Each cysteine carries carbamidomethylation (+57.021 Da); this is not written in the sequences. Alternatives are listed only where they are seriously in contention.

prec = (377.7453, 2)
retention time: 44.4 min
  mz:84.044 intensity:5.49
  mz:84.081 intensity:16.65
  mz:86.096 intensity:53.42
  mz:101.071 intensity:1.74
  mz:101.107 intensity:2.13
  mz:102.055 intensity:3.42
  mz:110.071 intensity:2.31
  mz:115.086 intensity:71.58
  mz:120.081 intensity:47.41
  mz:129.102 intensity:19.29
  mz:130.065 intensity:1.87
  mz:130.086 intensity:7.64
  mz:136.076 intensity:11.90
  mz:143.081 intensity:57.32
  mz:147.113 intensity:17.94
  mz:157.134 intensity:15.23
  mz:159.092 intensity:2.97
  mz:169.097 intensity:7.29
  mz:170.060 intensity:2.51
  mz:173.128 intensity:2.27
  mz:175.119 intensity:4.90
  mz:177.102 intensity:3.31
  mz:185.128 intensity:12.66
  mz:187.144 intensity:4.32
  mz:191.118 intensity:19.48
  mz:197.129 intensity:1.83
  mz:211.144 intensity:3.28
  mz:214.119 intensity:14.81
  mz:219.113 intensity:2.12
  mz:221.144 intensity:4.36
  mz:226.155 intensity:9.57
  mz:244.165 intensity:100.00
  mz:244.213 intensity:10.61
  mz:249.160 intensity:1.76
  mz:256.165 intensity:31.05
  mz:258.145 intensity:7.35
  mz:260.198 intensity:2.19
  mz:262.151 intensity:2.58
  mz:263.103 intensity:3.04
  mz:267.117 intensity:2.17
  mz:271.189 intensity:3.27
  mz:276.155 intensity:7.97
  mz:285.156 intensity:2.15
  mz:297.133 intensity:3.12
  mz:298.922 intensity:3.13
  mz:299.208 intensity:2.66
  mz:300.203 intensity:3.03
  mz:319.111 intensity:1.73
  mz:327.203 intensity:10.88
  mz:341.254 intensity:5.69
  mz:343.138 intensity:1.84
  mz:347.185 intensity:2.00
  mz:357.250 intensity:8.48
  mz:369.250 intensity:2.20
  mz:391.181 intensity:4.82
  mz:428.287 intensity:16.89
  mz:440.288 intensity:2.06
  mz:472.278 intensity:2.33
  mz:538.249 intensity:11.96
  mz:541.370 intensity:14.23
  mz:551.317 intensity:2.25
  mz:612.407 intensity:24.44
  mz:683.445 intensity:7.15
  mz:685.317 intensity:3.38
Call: AAALAIPK
Conf.: 0.99
Competing matches: none found
Mods: none; Calculated mass: 753.4749 Da; Error: +1.6 ppm; Share of listed intensity explained: 71%; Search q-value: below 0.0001; Protein match: Adapter-related protein complex 3 (AP-3) subunit, putative (EHI_083430, B1N424); Taxon: Entamoeba histolytica
Fragment annotation: 84.081 [K-NH3 immonium] | 86.096 [L/I immonium] | 101.107 [K immonium] | 115.086 [a2] | 129.102 [y1-H2O] | 130.086 [y1-NH3] | 143.081 [b2] | 147.113 [y1] | 157.134 [internal AL-CO] | 185.128 [internal AL] | 211.144 [internal IP] | 214.119 [b3] | 226.155 [y2-H2O] | 244.165 [y2] | 256.165 [internal AAL] | 271.189 [y5^2] | 299.208 [a4] | 327.203 [b4] | 357.250 [y3] | 369.250 [internal ALAI] | 428.287 [y4] | 541.370 [y5] | 612.407 [y6] | 683.445 [y7]

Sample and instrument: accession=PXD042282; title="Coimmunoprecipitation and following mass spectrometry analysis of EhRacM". Source organism: Entamoeba histolytica HM-1:IMSS. Digestion: trypsin. Acquisition was done on Orbitrap Fusion Lumos.